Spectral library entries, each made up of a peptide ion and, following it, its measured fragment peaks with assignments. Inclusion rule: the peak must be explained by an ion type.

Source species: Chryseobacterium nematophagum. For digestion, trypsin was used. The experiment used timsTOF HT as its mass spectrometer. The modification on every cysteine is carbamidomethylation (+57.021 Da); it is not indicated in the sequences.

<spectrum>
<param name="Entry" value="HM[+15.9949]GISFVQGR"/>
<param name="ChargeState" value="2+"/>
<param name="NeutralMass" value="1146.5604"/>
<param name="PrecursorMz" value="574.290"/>
<mz>285.100 360.200 459.261 505.761 542.232 606.344 693.368 788.371 806.454 863.475 946.511 1010.509 1147.570</mz>
<intensity>5 2 2 5 2 5 22 4 11 61 23 14 100</intensity>
<annotation>"b2" "y3" "y4" "y9²⁺" "b5" "y5" "y6" "b7" "y7" "y8" "y9-CH4SO" "y9" "p"</annotation>
</spectrum>
Confidence: 0.99